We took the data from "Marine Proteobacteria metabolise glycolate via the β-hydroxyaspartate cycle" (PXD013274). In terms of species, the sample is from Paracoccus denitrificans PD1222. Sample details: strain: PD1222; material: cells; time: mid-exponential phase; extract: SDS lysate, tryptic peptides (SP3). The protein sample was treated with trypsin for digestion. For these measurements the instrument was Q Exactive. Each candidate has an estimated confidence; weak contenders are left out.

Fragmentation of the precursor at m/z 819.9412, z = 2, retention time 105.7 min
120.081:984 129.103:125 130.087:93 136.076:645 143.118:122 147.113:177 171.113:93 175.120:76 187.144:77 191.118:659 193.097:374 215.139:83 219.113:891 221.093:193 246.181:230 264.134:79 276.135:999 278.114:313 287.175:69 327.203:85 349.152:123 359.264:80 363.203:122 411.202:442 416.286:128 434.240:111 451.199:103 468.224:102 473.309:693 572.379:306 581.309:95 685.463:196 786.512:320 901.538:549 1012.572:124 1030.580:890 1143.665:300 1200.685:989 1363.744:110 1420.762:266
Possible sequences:
1. FAGYGLEDTLVGGLVK - confident, 99%
Molecular formula: C76H119N17O23 | Error: +0.8 ppm | Share of listed intensity explained: 90% | Bonds covered: 14 of 15 | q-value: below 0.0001 | Source protein: TonB-dependent siderophore receptor (Pden_3029, A1B6G8) | Residues: 285-300 | Organism: Paracoccus denitrificans | Measured neutral mass: 1637.868 Da
Peak identities:
- imm. F, 120.08
- y(1)-H2O, 129.10
- y(1)-NH3, 130.09
- imm. Y, 136.08
- GL-CO internal, 143.12
- y(1), 147.11
- GL internal, 171.11
- TL-CO internal, 187.14
- a(2), 191.12
- GY-CO internal, 193.10
- TL internal, 215.14
- b(2), 219.11
- GY internal, 221.09
- y(2), 246.18
- b(3), 276.14
- GYG internal, 278.11
- LVGG internal, 327.20
- AGYG internal, 349.15
- y(3), 359.26
- y(4), 416.29
- y(5), 473.31
- y(6), 572.38
- y(7), 685.46
- y(8), 786.51
- y(9), 901.54
- y(10)-H2O, 1012.57
- y(10), 1030.58
- y(11), 1143.67
- y(12), 1200.69
- y(13), 1363.74
- y(14), 1420.76